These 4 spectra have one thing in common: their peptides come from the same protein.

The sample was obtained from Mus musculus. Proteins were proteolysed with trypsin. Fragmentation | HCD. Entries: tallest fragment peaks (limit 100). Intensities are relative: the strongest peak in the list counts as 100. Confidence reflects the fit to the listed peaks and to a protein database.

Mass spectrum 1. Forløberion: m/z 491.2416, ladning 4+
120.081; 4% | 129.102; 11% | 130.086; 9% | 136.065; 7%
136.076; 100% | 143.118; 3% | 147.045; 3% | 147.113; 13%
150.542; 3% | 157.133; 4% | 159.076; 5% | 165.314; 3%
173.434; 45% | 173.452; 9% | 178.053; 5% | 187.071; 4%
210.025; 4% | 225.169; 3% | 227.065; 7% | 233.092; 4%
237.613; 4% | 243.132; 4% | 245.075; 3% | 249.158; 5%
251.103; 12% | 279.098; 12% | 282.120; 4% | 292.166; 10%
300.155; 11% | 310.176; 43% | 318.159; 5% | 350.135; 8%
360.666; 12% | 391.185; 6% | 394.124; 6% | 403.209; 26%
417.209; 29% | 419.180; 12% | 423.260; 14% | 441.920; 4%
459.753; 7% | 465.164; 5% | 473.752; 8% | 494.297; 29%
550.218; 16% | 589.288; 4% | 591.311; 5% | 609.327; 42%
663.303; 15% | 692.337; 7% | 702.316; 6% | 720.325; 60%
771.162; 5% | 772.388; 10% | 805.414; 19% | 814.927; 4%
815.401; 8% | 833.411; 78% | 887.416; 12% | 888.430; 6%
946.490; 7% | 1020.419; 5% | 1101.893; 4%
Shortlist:
1. SGHHMLGLIEDYDALYK | 99%
Annotated peaks: y1-H2O+ = 129.102 | y1-NH3+ = 130.086 | Y immonium = 136.076 | y1+ = 147.113 | int(DA-CO) = 159.076 | int(DA) = 187.071 | int(ED-H2O) = 227.065 | int(IE) = 243.132 | int(ED) = 245.075 | int(DY-CO) = 251.103 | int(DY) = 279.098 | b3+ = 282.120 | y2-H2O+ = 292.166 | int(DAL) = 300.155 | y2+ = 310.176 | int(YDA) = 350.135 | b7++ = 360.666 | a4+ = 391.185 | int(DYD) = 394.124 | b8++ = 417.209 | b4+ = 419.180 | y3+ = 423.260 | int(DYDA) = 465.164 | b9++ = 473.752 | y4+ = 494.297 | b5+ = 550.218 | y5-H2O+ = 591.311 | y5+ = 609.327 | b6+ = 663.303 | b7-H2O+ = 702.316 | b7+ = 720.325 | y6+ = 772.388 | a8+ = 805.414 | b8-H2O+ = 815.401 | b8+ = 833.411 | y7+ = 887.416 | b9+ = 946.490

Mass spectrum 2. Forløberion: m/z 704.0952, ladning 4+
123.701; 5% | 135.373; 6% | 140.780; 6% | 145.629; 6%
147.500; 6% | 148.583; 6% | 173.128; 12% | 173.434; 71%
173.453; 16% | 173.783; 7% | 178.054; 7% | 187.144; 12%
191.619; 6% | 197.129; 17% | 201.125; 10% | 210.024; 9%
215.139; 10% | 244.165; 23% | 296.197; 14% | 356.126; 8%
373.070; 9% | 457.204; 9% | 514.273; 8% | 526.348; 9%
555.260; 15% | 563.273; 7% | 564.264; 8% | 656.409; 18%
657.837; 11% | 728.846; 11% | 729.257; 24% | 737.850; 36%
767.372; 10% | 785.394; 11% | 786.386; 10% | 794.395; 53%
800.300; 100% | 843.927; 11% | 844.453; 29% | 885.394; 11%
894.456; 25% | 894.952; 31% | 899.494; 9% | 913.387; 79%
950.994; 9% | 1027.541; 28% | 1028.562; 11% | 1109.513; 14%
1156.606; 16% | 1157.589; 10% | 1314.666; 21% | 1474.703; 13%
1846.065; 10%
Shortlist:
1. HSQC[Carbamidomethyl]SEAIITVLC[Carbamidomethyl]GTEGAQDGLNKPK | 99%
Annotated peaks: int(TV-CO) = 173.128 | int(IT-CO) = 187.144 | int(IT-H2O) = 197.129 | int(TV) = 201.125 | int(IT) = 215.139 | y2+ = 244.165 | b6-H2O++ = 356.126 | b10-H2O++ = 555.260 | b10++ = 564.264 | y6+ = 656.409 | y13++ = 657.837 | y14-H2O++ = 728.846 | b6+ = 729.257 | y14++ = 737.850 | y15-H2O++ = 785.394 | y15++ = 794.395 | b7+ = 800.300 | y16++ = 843.927 | b16-NH3++ = 885.394 | y17++ = 894.456 | y17++ M+1 = 894.952 | y8+ = 899.494 | b8+ = 913.387 | y18++ = 950.994 | y10+ = 1027.541 | b10-H2O+ = 1109.513 | y11+ = 1156.606 | y13+ = 1314.666 | y14+ = 1474.703

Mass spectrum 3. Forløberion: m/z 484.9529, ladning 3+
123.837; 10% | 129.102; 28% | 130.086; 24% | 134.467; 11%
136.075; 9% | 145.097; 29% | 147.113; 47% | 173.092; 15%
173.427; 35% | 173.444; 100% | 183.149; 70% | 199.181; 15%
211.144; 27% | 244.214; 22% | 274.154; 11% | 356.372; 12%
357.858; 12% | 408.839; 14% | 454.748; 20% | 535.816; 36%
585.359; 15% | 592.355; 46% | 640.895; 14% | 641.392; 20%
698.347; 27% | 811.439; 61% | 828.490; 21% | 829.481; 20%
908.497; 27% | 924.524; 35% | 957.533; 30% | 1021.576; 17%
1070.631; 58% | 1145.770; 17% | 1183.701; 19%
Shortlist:
1. ATPLLESRPDLLK | 99%
Annotated peaks: y1-H2O+ = 129.102 | y1-NH3+ = 130.086 | a2+ = 145.097 | y1+ = 147.113 | b2+ = 173.092 | y9++ = 535.816 | y5+ = 585.359 | y10++ = 592.355 | y7+ = 828.490 | y8+ = 957.533 | y10+ = 1183.701

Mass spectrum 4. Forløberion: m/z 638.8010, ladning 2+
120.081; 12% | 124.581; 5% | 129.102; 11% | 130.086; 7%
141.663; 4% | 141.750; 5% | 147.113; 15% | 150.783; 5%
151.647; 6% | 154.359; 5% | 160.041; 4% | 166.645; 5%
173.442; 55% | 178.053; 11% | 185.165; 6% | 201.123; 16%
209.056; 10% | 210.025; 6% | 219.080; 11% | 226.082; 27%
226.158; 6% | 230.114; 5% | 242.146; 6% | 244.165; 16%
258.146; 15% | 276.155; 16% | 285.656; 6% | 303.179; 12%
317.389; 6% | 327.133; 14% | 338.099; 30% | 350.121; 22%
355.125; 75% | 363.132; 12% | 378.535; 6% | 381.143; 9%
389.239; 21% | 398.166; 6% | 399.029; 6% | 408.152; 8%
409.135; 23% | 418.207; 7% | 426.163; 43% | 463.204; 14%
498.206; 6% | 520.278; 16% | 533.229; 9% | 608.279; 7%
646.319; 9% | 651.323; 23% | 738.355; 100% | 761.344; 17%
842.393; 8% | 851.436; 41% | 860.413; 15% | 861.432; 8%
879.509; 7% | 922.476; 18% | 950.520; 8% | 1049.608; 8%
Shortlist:
1. [Gln->pyro-Glu]-QNEALSMMLEK | 99%
Annotated peaks: y1-H2O+ = 129.102 | y1-NH3+ = 130.086 | y1+ = 147.113 | int(LS) = 201.123 | b2-NH3+ = 209.056 | int(SM) = 219.080 | b2+ = 226.082 | y2-H2O+ = 258.146 | y2+ = 276.155 | a3+ = 327.133 | b3-NH3+ = 338.099 | int(SMM) = 350.121 | b3+ = 355.125 | y3+ = 389.239 | a4+ = 398.166 | b4-H2O+ = 408.152 | b4-NH3+ = 409.135 | b4+ = 426.163 | int(LSMM) = 463.204 | y4+ = 520.278 | y5+ = 651.323 | y6+ = 738.355 | y7+ = 851.436 | y8+ = 922.476

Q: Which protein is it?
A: CDK5 regulatory subunit-associated protein 2 (Cdk5rap2, Q8K389).